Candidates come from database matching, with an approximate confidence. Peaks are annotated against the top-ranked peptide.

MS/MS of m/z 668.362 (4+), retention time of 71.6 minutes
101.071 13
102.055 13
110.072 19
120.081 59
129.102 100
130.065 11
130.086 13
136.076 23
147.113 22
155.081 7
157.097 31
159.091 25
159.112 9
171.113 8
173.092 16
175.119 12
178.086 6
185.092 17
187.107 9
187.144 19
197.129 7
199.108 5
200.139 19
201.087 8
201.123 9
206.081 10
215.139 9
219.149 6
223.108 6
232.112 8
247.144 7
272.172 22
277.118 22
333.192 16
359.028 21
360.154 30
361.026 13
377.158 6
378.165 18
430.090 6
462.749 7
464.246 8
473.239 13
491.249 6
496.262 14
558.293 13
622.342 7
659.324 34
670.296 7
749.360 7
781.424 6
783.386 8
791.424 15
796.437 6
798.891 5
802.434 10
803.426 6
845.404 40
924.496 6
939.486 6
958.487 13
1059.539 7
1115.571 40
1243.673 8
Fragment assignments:
- y1-H2O, 129.102
- imm(F), 120.081
- y9, 1115.571
- a2, 157.097
- imm(W), 159.091
- y1, 147.113
- b2, 185.092
- y2, 333.192
- imm(E), 102.055
- imm(Q), 101.071
- y9 2+, 558.293
- y1-NH3, 130.086
- y6, 802.434
- y10, 1243.673
- b9 2+, 462.749
- y10 2+, 622.342
- b8, 796.437
- b9, 924.496
Call: SPTTRPVGQSVVFAKPTDLENIWK (0.90)
Theoretical neutral mass: 2669.4177 Da | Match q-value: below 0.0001 | Precursor neutral mass: 2669.419 Da | Stretches of unproven order: S1-P2, T3-G8, S10-A14, P16-D18, L19-I22

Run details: The sample was obtained from Drosophila melanogaster. Digestion of the proteins employed trypsin. Spectra were acquired by HCD fragmentation; the instrument was Q Exactive.